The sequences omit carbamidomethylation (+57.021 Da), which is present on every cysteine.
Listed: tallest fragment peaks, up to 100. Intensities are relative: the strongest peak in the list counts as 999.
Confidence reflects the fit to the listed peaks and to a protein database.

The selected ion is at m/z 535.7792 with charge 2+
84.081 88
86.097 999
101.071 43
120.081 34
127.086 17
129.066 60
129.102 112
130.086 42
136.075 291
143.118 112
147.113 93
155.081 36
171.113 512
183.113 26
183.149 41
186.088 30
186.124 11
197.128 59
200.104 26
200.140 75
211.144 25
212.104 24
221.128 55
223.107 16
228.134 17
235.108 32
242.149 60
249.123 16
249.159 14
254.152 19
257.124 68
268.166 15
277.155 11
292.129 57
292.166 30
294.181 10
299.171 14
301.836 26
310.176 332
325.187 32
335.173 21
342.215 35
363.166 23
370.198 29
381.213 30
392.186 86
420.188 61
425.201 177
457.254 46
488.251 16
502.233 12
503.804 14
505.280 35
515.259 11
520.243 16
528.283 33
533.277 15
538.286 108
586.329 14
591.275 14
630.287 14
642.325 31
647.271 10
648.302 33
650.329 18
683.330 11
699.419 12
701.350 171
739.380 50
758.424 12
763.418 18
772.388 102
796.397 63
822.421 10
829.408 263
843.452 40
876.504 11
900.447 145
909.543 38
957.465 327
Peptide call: LGAGAYIDYK
Posterior probability: 0.99
Chemical formula: C50H75N11O15
Calculated mass: 1069.5444 Da
Precursor mass error: -0.5 ppm
Cleavages seen: 9 of 9
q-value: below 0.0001
Measured neutral mass: 1069.544 Da
Stretches of unproven order: none
Interpreted peaks: 86.097 -> imm L/I; 171.113 -> b2; 310.176 -> y2; 957.465 -> y9; 136.075 -> imm Y; 829.408 -> y7; 425.201 -> y3; 701.350 -> y5; 900.447 -> y8; 143.118 -> a2; 129.102 -> y1-18; 538.286 -> y4; 772.388 -> y6; 147.113 -> y1; 84.081 -> imm K-17; 257.124 -> int GAGA; 242.149 -> b3; 129.066 -> int GA; 292.129 -> int GAY; 101.071 -> int GA-28; 130.086 -> y1-17; 235.108 -> int AY; 292.166 -> y2-18; 186.088 -> int GAG; 200.104 -> int AGA; 363.166 -> int AGAY; 533.277 -> b6; 249.159 -> int YI-28; 299.171 -> b4; 277.155 -> int YI; 515.259 -> b6-18

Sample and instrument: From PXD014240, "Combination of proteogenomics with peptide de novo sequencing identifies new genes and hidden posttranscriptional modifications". Derived from Sordaria macrospora. Conditions of this sample: strain: R19027 (wild type); genotype: wild type; genome: PRJNA391581; material: mycelium; time: 7 days; medium: BMM liquid medium; method: trypsin digestion, pH 8. The proteins were cleaved with trypsin.